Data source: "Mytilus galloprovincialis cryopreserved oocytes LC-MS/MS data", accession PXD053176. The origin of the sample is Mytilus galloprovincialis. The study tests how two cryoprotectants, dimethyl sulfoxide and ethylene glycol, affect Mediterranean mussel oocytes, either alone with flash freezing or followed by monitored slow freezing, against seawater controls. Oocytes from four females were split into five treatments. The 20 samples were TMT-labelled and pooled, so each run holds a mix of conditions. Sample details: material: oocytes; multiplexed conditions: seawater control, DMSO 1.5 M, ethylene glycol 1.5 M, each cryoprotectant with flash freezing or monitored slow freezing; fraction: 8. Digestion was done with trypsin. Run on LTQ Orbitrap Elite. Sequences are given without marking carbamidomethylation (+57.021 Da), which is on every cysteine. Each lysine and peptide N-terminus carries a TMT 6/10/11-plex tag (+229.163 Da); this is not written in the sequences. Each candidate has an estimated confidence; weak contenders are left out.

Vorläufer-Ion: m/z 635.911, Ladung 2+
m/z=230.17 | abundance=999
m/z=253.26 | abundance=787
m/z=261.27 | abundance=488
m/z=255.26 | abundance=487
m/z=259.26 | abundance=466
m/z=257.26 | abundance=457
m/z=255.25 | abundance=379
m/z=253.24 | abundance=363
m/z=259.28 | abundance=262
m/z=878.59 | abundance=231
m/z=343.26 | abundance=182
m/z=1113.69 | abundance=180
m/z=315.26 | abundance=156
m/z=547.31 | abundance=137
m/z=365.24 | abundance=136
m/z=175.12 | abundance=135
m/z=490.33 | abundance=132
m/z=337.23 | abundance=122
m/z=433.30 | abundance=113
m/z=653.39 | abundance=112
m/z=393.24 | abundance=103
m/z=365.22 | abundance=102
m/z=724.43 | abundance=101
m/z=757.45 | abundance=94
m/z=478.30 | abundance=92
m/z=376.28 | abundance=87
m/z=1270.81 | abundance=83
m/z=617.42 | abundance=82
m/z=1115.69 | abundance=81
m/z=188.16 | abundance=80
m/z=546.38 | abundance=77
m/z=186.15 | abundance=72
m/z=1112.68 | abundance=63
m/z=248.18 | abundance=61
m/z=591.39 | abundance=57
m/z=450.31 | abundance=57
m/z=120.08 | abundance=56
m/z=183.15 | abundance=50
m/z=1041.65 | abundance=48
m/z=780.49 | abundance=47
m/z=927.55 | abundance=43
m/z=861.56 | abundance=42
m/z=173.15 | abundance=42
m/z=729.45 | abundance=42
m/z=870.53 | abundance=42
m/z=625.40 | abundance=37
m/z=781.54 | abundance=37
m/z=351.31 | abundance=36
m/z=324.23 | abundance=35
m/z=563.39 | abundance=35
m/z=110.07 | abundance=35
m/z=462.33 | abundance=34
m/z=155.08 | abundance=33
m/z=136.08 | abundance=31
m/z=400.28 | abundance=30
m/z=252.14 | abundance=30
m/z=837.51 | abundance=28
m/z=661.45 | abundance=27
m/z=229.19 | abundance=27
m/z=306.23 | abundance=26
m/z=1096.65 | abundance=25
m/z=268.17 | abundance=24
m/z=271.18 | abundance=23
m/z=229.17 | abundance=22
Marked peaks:
175.12	y1 +R
781.54	y7
878.59	y8 +P
393.24	b1 +Y
547.31	b3 +PG
757.45	b5 +PI
870.53	b6 +L
271.18	y2-NH3
861.56	y8-NH3
365.24	a1
729.45	a5
1270.81	precursor
136.08	imm. Y
230.17	tag ion
Peptide call: YPGPILLIR
Reliability: 90%
PTMs: only the fixed ones; Chemical formula: C59[13C]4H104N13[15N]O13; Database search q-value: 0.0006; Neutral mass: 1269.807 Da; Residues the ladder does not order: P4-I5
Probable second peptide in the scan: LFYALGK [z=2] - y1 376.28, y2 433.30, b2 490.33, y3 546.38, y4 617.42, b3 653.39, b4 724.43, y5 780.49, b5 837.51, y6 927.55